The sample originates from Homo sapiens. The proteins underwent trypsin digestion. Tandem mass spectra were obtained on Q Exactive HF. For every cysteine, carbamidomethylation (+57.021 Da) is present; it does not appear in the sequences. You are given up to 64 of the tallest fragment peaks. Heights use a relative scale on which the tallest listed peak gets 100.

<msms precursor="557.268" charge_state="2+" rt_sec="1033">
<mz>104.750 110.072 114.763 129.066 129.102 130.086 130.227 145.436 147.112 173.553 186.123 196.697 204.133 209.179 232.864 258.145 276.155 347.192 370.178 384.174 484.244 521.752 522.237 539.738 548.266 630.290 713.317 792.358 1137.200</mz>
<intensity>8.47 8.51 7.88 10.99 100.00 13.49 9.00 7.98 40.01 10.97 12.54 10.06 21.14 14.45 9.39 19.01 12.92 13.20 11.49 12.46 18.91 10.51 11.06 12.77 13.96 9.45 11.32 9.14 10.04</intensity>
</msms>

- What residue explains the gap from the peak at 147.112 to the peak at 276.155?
  Spacing 129.043 -> glutamate (E), residue mass 129.043.

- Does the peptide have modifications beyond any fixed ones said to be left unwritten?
  No, none.

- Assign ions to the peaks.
  m/z 147.112: y1
m/z 276.155: y2
m/z 347.192: y3
m/z 713.317: y6
m/z 521.752: y10^2
m/z 129.066: b2
m/z 384.174: b8^2
m/z 129.102: y1-18
m/z 130.086: y1-17
m/z 258.145: y2-18
m/z 548.266: precursor-18^2
m/z 186.123: GK internal
m/z 110.072: H immonium

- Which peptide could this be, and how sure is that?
  AGSGKNDHAEK (confidence 99%)

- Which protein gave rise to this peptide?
  Ran-specific GTPase-activating protein (RANBP1, P43487), residues 169 to 179.

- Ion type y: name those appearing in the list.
  y1, y2, y3, y6 and y10.

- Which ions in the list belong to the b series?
  b2 and b8.